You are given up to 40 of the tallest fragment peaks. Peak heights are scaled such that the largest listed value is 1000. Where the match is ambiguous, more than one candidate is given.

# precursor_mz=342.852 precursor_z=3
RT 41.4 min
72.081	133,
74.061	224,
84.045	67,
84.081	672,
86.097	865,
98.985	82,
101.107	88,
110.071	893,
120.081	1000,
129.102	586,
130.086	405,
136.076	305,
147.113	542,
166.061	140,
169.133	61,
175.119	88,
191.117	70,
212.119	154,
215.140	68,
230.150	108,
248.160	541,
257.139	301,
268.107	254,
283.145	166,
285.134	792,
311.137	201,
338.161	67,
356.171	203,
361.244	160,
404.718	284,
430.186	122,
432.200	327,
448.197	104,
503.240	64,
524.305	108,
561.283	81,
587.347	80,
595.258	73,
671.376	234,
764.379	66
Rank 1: AFHFYLTK
How sure: high, 99%
Molecular formula: C52H71N11O11
Backbone bonds with an ion: 6 of 7
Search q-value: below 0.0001
From protein: ADP-ribosyltransferase 3 (inactive) (ART3, A0AC11DXY8)
Protein's organism: Ovis aries
Measured neutral mass: 1025.534 Da
Residues whose order the peaks leave open: A1-F2
Ion assignments: {"120.081": "Imm-F", "110.071": "Imm-H", "86.097": "Imm-L/I", "285.134": "FH internal", "84.081": "Imm-K-NH3", "129.102": "y1-H2O", "147.113": "y1", "248.160": "y2", "130.086": "y1-NH3", "432.200": "FHF internal", "136.076": "Imm-Y", "257.139": "FH-CO internal", "404.718": "y6 2+", "671.376": "y5", "74.061": "y1 2+", "356.171": "b3", "311.137": "FY internal", "283.145": "FY-CO internal", "361.244": "y3", "524.305": "y4", "230.150": "y2-H2O", "448.197": "HFY internal", "101.107": "Imm-K", "561.283": "HFYL internal", "191.117": "a2", "215.140": "LT internal", "338.161": "b3-H2O", "503.240": "b4"}

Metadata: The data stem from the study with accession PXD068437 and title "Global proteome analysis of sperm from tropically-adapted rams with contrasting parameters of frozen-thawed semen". Organism(s): Ovis aries. The peptides come from proteins digested with trypsin. Instrument used: Q Exactive Plus.